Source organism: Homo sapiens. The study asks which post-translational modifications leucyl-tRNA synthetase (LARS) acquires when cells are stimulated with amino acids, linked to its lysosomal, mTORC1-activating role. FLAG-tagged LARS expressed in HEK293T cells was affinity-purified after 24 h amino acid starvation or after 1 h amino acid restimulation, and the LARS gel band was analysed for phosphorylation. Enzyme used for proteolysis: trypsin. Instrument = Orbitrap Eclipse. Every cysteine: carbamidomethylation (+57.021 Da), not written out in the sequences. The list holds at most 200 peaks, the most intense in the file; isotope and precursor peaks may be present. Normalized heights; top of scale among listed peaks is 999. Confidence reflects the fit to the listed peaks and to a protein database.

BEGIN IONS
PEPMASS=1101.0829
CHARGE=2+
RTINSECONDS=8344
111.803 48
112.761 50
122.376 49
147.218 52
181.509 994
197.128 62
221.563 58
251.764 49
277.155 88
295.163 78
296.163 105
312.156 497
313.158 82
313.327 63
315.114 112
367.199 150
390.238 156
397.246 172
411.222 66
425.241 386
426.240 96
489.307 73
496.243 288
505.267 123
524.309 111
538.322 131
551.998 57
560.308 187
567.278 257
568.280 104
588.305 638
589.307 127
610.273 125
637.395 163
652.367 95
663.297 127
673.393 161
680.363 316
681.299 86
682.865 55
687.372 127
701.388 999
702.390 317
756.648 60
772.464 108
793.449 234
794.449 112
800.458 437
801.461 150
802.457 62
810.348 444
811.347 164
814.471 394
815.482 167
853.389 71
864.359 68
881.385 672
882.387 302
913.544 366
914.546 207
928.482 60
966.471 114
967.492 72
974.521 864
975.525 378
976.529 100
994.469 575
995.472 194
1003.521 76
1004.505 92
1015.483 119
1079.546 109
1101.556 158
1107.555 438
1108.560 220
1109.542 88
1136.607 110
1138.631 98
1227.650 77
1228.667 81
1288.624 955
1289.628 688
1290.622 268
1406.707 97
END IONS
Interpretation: IVPVDIYIPGCPPTAEALLY
Assignment confidence: high, 85%
Alternative assignments: none close
Modified residues: only the fixed ones; Chemical formula: C104H161N21O29S; Calculated monoisotopic mass: 2200.1490 Da; Error: +1.0 ppm; Intensity explained: 53%; Backbone bonds with an ion: 6 of 19; Source protein: NADH dehydrogenase [ubiquinone] iron-sulfur protein 7, mitochondrial (NDUFS7, O75251); Protein positions: 173-192; Protein's organism: Homo sapiens
Fragment matches: 277.16 [y2-H2O], 295.16 [y2], 296.16 [int(PPT)], 312.16 [int(PVD)], 313.16 [int(PVD) M+1], 315.11 [int(PGC)], 367.20 [int(PPTA)], 390.24 [y3-H2O], 411.22 [int(VPVD)], 425.24 [int(PVDI)], 426.24 [int(PVDI) M+1], 496.24 [int(PPTAE)], 505.27 [int(DIYI)], 524.31 [b5], 567.28 [int(PPTAEA)], 568.28 [int(PPTAEA) M+1], 588.31 [int(PVDIY)], 589.31 [int(PVDIY) M+1], 637.40 [b6], 701.39 [int(PVDIYI)], 702.39 [int(PVDIYI) M+1], 772.46 [a7], 800.46 [b7], 801.46 [b7 M+1], 913.54 [b8], 914.55 [b8 M+1], 974.52 [y9], 975.53 [y9 M+1], 976.53 [y9 M+2], 1227.65 [b11], 1288.62 [y12], 1289.63 [y12 M+1], 1290.62 [y12 M+2]